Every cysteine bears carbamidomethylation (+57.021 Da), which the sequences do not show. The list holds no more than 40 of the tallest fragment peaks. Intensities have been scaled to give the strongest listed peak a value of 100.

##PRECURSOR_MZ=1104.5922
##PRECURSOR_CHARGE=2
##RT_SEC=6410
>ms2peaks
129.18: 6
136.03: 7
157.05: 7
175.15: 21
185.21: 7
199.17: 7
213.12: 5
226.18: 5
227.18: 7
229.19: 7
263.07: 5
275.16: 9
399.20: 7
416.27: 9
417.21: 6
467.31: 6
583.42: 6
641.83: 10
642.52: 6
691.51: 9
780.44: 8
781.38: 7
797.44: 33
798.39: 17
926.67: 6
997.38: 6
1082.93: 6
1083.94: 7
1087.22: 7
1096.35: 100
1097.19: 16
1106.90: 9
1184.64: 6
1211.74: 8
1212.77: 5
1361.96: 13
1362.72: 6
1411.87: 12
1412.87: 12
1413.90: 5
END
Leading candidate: RYFNTDAESVVVAVLQGLAR
Estimated probability: 90%
Next best: n/a
PTMs: none | Molecular formula: C98H158N28O30 | Bonds covered: 7 of 19 | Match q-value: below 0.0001 | Taxon: Mycolicibacterium smegmatis | Measured neutral mass: 2207.170 Da | Order taken from the database: R1-F3, N4-D6, A7-E8, S9-V11, A13-Q16, G17-A19
Identified fragments:
- 175.15: y(1)+
- 416.27: y(4)+
- 926.67: y(9)+
- 1211.74: y(12)+
- 1411.87: y(14)+
- 467.31: b(3)+
- 797.44: b(6)+
- 997.38: b(8)+
- 641.83: b(11)++
- 691.51: b(12)++
- 157.05: y(1)-H2O+
- 229.19: y(2)-NH3+
- 399.20: y(4)-NH3+
- 780.44: b(6)-NH3+
- 129.18: a(1)+
- 136.03: immonium Y
- 798.39: b(6)+ isotope
- 1212.77: y(12)+ isotope
- 1412.87: y(14)+ isotope

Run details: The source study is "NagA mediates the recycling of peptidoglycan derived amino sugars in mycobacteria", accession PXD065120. In terms of species, the sample is from Mycolicibacterium smegmatis. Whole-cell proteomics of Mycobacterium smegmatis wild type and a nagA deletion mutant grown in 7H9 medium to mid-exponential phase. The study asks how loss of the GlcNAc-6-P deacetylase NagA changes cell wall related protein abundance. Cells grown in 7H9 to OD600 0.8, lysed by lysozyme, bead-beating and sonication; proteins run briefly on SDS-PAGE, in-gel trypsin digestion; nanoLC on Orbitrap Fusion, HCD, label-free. Recorded for this sample: material: whole cells; medium: Middlebrook 7H9; time: mid-exponential phase (OD600 0.8); genotype: wild type. The proteins were cleaved with trypsin. The experiment used Orbitrap Fusion as its mass spectrometer. MS2 resolution: low (0.5 m/z tolerance).